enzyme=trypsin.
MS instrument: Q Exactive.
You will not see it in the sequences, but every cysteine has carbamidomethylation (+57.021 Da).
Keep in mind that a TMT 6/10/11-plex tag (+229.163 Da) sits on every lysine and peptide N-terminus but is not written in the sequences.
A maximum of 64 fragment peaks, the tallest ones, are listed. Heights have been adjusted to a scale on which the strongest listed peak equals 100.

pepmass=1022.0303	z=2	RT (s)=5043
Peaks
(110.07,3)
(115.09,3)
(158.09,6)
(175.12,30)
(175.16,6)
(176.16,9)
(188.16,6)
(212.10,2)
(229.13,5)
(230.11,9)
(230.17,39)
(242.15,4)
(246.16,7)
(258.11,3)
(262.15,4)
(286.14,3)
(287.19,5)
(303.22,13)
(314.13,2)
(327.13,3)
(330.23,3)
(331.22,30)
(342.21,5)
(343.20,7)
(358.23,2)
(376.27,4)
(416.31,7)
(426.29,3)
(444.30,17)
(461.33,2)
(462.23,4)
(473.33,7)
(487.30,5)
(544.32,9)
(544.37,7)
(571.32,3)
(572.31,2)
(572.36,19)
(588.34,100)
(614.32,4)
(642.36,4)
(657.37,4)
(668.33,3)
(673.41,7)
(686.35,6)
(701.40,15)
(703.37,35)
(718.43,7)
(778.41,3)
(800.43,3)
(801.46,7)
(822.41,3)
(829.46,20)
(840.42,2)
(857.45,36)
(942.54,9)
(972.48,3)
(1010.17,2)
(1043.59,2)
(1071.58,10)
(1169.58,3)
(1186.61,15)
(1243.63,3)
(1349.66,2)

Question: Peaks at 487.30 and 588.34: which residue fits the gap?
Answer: The observed gap, 101.04, agrees with the residue mass of threonine (T), 101.05.

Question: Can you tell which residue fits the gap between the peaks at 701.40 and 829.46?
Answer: The residue matching the gap of 128.06 is glutamine (Q), residue mass 128.06.

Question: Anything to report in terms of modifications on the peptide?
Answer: Yes, modified as follows: deamidation on N8 and deamidation on N11.

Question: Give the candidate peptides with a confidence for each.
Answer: TLQEQLEN(deam)GPN(deam)TQLAR
ID confidence: 99%
Other candidates: nothing close

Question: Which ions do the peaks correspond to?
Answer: y1-NH3 (158.09), y1 (175.12), int(TQ-H2O) (212.10), y2-NH3 (229.13), int(TQ) (230.11), cleaved tag (230.17), int(LQ) (242.15), y2 (246.16), int(QE) (258.11), a1 (303.22), int(PN(deam)T) (314.13), b1 (331.22), y3-NH3 (342.21), int(TQL) (343.20), a2 (416.31), b2-H2O (426.29), b2 (444.30), y4 (487.30), a3 (544.37), y5-NH3 (571.32), b3 (572.36), y5 (588.34), a4 (673.41), y6-NH3 (686.35), b4 (701.40), y6 (703.37), y7 (800.43), a5 (801.46), b5 (829.46), y8-NH3 (840.42), y8 (857.45), b6 (942.54), y9 (972.48), a7 (1043.59), b7 (1071.58), b8-NH3 (1169.58), b8 (1186.61), b9 (1243.63)

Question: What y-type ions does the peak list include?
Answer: y1, y2, y4, y5, y6, y7, y8 and y9.

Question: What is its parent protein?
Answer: Ribosome-binding protein 1 (RRBP1, Q9P2E9), residues 782 to 797.

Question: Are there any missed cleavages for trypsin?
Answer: Missed cleavages: none.

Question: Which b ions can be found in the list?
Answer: b1, b2, b3, b4, b5, b6, b7, b8 and b9.